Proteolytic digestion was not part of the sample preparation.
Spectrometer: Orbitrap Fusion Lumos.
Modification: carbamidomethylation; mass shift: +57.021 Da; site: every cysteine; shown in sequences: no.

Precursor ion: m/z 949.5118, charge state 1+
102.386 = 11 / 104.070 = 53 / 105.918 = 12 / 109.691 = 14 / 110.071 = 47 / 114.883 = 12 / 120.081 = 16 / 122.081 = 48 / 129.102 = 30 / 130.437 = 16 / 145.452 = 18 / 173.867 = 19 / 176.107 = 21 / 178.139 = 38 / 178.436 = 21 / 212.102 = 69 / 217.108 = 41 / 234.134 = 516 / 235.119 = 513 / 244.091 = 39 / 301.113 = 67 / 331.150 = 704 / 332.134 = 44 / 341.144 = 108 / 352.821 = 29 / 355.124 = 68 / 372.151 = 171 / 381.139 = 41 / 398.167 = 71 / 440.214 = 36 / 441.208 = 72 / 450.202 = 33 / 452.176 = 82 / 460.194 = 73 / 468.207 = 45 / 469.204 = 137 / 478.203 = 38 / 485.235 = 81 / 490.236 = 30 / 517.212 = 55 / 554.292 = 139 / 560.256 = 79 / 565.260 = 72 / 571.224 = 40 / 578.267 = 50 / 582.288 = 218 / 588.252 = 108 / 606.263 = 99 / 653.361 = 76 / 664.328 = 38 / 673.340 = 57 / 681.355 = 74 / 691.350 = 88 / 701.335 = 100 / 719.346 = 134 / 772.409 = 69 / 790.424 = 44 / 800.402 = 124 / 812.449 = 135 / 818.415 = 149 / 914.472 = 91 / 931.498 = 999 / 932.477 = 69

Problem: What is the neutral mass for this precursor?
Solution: Take the m/z, subtract 1.00728, multiply what remains by 1, and you get 948.505 Da.

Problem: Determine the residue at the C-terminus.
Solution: Leucine or isoleucine (L/I).

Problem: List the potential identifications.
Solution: HPNEGALVL (prob. 99%)

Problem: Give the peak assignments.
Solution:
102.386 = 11 [?] / 104.070 = 53 [?] / 105.918 = 12 [?] / 109.691 = 14 [?] / 110.071 = 47 [H immonium] / 114.883 = 12 [?] / 120.081 = 16 [?] / 122.081 = 48 [?] / 129.102 = 30 [?] / 130.437 = 16 [?] / 145.452 = 18 [?] / 173.867 = 19 [?] / 176.107 = 21 [?] / 178.139 = 38 [?] / 178.436 = 21 [?] / 212.102 = 69 [internal-PN] / 217.108 = 41 [?] / 234.134 = 516 [?] / 235.119 = 513 [b2] / 244.091 = 39 [internal-NE] / 301.113 = 67 [internal-NEG] / 331.150 = 704 [?] / 332.134 = 44 [?] / 341.144 = 108 [internal-PNE] / 352.821 = 29 [?] / 355.124 = 68 [?] / 372.151 = 171 [internal-NEGA] / 381.139 = 41 [?] / 398.167 = 71 [internal-PNEG] / 440.214 = 36 [?] / 441.208 = 72 [?] / 450.202 = 33 [?] / 452.176 = 82 [?] / 460.194 = 73 [b4-18] / 468.207 = 45 [?] / 469.204 = 137 [internal-PNEGA] / 478.203 = 38 [b4] / 485.235 = 81 [?] / 490.236 = 30 [?] / 517.212 = 55 [b5-18] / 554.292 = 139 [?] / 560.256 = 79 [?] / 565.260 = 72 [?] / 571.224 = 40 [?] / 578.267 = 50 [a6] / 582.288 = 218 [internal-PNEGAL] / 588.252 = 108 [b6-18] / 606.263 = 99 [b6] / 653.361 = 76 [?] / 664.328 = 38 [?] / 673.340 = 57 [?] / 681.355 = 74 [?] / 691.350 = 88 [a7] / 701.335 = 100 [b7-18] / 719.346 = 134 [b7] / 772.409 = 69 [?] / 790.424 = 44 [a8] / 800.402 = 124 [b8-18] / 812.449 = 135 [y8] / 818.415 = 149 [b8] / 914.472 = 91 [?] / 931.498 = 999 [precursor-18] / 932.477 = 69 [precursor-17]

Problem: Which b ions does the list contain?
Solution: b2, b4, b6, b7 and b8.